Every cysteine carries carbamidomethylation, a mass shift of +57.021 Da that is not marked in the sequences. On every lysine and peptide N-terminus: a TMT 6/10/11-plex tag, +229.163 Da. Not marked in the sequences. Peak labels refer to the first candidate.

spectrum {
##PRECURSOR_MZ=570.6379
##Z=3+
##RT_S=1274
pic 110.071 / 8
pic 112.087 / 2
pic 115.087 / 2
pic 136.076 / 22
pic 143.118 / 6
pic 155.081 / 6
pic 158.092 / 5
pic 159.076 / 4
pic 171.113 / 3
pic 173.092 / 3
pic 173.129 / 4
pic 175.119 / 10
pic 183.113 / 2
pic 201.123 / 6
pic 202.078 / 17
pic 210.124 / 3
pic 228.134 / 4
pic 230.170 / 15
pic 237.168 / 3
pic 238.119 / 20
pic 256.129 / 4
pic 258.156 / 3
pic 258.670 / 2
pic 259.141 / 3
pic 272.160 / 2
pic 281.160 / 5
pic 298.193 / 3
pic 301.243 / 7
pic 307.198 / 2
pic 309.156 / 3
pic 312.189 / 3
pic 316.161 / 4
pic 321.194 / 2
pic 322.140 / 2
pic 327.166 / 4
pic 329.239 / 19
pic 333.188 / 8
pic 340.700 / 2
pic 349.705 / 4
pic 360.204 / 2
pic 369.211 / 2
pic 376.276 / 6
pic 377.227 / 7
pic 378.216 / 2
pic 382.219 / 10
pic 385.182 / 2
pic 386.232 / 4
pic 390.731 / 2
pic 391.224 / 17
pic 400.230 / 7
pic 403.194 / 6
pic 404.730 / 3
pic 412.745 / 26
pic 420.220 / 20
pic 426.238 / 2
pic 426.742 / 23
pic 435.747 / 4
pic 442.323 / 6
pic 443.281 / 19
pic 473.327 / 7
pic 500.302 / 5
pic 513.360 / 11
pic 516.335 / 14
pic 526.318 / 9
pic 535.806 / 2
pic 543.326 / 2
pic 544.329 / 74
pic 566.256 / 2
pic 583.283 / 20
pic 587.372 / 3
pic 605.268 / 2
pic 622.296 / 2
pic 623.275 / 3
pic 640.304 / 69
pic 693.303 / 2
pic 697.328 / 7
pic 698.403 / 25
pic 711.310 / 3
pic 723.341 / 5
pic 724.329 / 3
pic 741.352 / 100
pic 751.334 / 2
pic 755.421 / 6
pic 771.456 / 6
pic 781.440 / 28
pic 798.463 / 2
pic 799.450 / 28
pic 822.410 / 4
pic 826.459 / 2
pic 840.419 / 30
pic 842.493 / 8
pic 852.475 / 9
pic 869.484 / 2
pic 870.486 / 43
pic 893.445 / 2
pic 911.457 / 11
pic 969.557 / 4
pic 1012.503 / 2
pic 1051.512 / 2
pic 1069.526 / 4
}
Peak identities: {"y1 +R": 175.119, "y3 +GT": 333.188, "y4 +S": 420.220, "y5 +Y": 583.283, "y6 +G": 640.304, "y7 +T": 741.352, "y8 +V": 840.419, "y9 +A": 911.457, "y10 +T": 1012.503, "y11 +G": 1069.526, "b1 +V": 329.239, "b2 +N": 443.281, "b3 +T": 544.329, "b5 +PG": 698.403, "b6 +T": 799.450, "b7 +A": 870.486, "b8 +V": 969.557, "y1-NH3": 158.092, "y2-H2O": 258.156, "y2-NH3": 259.141, "y3-NH3": 316.161, "y4-NH3": 403.194, "y5-NH3": 566.256, "y6-H2O": 622.296, "y6-NH3": 623.275, "y7-H2O": 723.341, "y7-NH3": 724.329, "y8-H2O": 822.410, "y9-H2O": 893.445, "y11-H2O": 1051.512, "b3-H2O": 526.318, "b6-H2O": 781.440, "b7-H2O": 852.475, "a1": 301.243, "a3": 516.335, "a6": 771.456, "a7": 842.493, "int AV-CO": 143.118, "int PG": 155.081, "int GT": 159.076, "int AV": 171.113, "int TA": 173.092, "int VT-CO": 173.129, "int VT-H2O": 183.113, "int VT": 201.123, "int TPG-H2O": 238.119, "int TPG": 256.129, "int TAV": 272.160, "int TGY": 322.140, "int PGTA": 327.166, "imm. R-NH3": 112.087, "imm. Y": 136.076, "intact tag": 230.170}
Peptide candidates:
  VNTPGTAVTGYSGTR	very strong
Formula: C70[13C]4H121N20[15N]O25
Calculated monoisotopic mass: 1708.8947 Da
Precursor error: -1.7 ppm
Backbone bonds with an ion: 13 of 14
Protein match: Neutral metalloproteinase (EU348_06000, A0A411DK83)
Measured neutral mass: 1708.892 Da
Residues the ladder does not order: G13-T14

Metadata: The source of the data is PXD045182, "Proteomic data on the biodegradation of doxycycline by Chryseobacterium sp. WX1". Sample species: Chryseobacterium sp. P567. Experimental condition: strain: WX1; material: cells; time: 24 h; medium: doxycycline degradation medium. Digestion: trypsin. Run on Orbitrap Exploris 480, fragmented with HCD.